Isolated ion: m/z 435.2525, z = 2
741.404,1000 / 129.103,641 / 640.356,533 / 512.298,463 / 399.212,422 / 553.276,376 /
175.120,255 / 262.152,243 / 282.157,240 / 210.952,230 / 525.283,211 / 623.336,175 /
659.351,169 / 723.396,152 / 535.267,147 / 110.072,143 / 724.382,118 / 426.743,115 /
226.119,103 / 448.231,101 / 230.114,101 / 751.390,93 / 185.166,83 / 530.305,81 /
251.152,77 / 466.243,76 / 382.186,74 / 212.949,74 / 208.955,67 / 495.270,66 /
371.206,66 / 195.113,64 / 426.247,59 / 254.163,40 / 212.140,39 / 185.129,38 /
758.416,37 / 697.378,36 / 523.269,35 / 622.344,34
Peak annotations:
mz,ion
175.12,y1
262.15,y2
399.21,y3
512.30,y4
640.36,y5
741.40,y6
371.21,y6^2+
382.19,y3-NH3
495.27,y4-NH3
622.34,y5-H2O
623.34,y5-NH3
723.40,y6-H2O
724.38,y6-NH3
212.14,b2-H2O
426.25,parent-H2O^2+
426.74,parent-NH3^2+
230.11,internal-TQ
251.15,internal-LH
466.24,internal-QLHS
110.07,imm(H)
Leading candidate: KTQLHSR
Estimated probability: 0.99
Error: +2.9 ppm; Share of listed intensity explained: 60%; Protein: Fermitin family homolog 3 (FERMT3, Q86UX7); Species: Homo sapiens; Measured neutral mass: 868.490 Da; Residues whose order the peaks leave open: none

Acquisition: Sample: Homo sapiens. Ions fragmented via HCD.